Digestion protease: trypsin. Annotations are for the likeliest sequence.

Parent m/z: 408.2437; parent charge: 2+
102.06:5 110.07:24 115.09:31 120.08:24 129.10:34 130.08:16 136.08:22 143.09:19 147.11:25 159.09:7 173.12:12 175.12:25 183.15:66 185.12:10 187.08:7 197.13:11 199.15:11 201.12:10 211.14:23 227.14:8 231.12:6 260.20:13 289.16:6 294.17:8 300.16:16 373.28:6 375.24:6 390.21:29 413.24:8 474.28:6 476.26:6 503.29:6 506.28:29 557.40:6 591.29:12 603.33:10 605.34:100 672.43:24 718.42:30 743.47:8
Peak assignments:
m/z 605.34: y5
m/z 183.15: a2
m/z 718.42: y6
m/z 506.28: y4
m/z 175.12: y1
m/z 211.14: b2
m/z 294.17: y5-H2O^2
m/z 375.24: y3
Rank 1: PIVMVTR 98%
Modifications: none
Formula: C36H66N10O9S
Precursor error: -0.8 ppm
Matched intensity: 40%
Bonds covered: 5 of 6
Observed mass: 814.473 Da
Peptide ends: one end was not made by the enzyme
Order not shown by the fragments: V5-T6